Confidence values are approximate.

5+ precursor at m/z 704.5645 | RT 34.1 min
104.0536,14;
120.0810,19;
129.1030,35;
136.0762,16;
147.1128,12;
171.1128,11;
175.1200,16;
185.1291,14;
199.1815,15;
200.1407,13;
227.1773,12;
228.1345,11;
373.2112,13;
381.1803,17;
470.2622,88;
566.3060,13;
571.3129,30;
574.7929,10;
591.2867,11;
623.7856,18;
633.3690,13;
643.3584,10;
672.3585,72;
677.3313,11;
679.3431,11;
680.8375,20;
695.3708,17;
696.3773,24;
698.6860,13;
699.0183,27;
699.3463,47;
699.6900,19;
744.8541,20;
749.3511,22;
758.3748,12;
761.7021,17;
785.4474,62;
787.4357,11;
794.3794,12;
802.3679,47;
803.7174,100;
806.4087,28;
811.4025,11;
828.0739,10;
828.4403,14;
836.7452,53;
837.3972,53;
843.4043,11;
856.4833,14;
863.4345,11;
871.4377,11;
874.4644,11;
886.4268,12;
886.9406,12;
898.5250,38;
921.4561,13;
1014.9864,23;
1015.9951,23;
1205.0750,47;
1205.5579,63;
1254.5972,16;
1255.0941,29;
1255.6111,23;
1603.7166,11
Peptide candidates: {"NIWHLSHEGGDLEDPAKEPPADVLLLTTPPEK": "fairly confident"}
Calculated monoisotopic mass: 3517.7729 Da
Bonds covered: 15 of 31
Observed mass: 3517.786 Da
Order not shown by the fragments: N1-I2, W3-D11, L12-E13, P15-A16, K17-E18, P19-D22, P30-E31
Interpreted peaks: 147.1128 (y1) | 373.2112 (y3) | 470.2622 (y4) | 571.3129 (y5) | 672.3585 (y6) | 785.4474 (y7) | 898.5250 (y8) | 228.1345 (b2) | 623.7856 (b11++) | 744.8541 (b13++) | 1603.7166 (b14) | 802.3679 (b14++) | 886.4268 (b16++) | 591.2867 (b16+++) | 1014.9864 (b18++) | 1205.0750 (b22++) | 803.7174 (b22+++) | 1254.5972 (b23++) | 836.7452 (b23+++) | 129.1030 (y1-H2O) | 871.4377 (b7-NH3) | 200.1407 (a2) | 199.1815 (internal LL-CO) | 227.1773 (internal LL) | 381.1803 (internal PPAD) | 1255.0941 (b23++ 13C)

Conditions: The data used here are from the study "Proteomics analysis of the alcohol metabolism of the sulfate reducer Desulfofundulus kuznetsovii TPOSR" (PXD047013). Sample from Desulfofundulus sp. TPOSR. Sample details: strain: TPOSR (DSM 110707); genome: GCF_011393055.1; material: cells; treatment: lactate (20 mM) as electron donor; time: mid-exponential phase. Proteins were cut into peptides with trypsin. How were the spectra acquired? On Orbitrap Exploris 480, using HCD.